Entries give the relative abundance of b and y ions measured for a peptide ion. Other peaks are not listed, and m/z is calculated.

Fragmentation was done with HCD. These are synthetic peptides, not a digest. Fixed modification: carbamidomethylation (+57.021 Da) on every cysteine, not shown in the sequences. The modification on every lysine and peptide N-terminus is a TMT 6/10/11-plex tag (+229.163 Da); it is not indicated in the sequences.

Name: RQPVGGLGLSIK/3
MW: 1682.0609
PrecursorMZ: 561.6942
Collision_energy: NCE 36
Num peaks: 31
193.639 3 b1(2+)
257.669 13 b2(2+)
288.700 2 y3(2+)
306.195 2 b3(2+)
355.729 8 b4(2+)
376.276 72 y1
384.240 7 b5(2+)
386.271 8 b1
412.751 21 b6(2+)
469.293 20 b7(2+)
489.360 38 y2
497.803 52 b8(2+)
514.330 5 b2
554.345 31 b9(2+)
576.392 100 y3
597.861 28 b10(2+)
654.404 7 b11(2+)
689.476 15 y4
710.451 3 b4
746.497 43 y5
767.473 3 b5
824.494 11 b6
859.581 3 y6
916.603 3 y7
937.578 5 b7
973.624 11 y8
994.600 21 b8
1107.684 3 b9
1169.745 5 y10
1194.716 7 b10
1307.800 3 b11

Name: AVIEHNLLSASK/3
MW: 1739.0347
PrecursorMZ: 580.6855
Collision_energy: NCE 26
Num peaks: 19
376.276 7 y1
390.234 18 b5(2+)
447.256 85 b6(2+)
463.308 21 y2
481.298 2 y7(2+)
503.798 100 b7(2+)
513.360 1 b3
534.345 22 y3
549.827 3 y8(2+)
560.340 48 b8(2+)
603.856 14 b9(2+)
621.377 75 y4
639.374 5 b10(2+)
642.402 9 b4
682.890 3 b11(2+)
734.461 41 y5
779.461 6 b5
847.545 11 y6
961.588 4 y7

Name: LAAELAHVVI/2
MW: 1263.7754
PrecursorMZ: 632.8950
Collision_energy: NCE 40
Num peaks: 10
231.170 2 y2
343.254 6 b1
414.291 6 b2
468.279 36 b7(2+)
485.328 7 b3
517.813 4 b8(2+)
614.371 40 b4
727.455 46 b5
798.492 100 b6
935.551 1 b7

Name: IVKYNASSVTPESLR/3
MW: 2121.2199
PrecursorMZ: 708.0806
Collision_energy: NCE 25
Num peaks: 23
175.119 72 y1
288.203 8 y2
343.254 35 b1
375.235 45 y3
400.294 24 b3(2+)
442.323 8 b2
481.826 17 b4(2+)
538.847 54 b5(2+)
574.366 60 b6(2+)
601.330 30 y5
617.882 38 b7(2+)
661.398 43 b8(2+)
710.932 64 b9(2+)
761.456 100 b10(2+)
801.446 10 y7
840.960 15 y13(2+)
874.503 31 b12(2+)
888.479 20 y8
890.494 28 y14(2+)
918.019 17 b13(2+)
974.561 15 b14(2+)
975.511 24 y9
1046.548 9 y10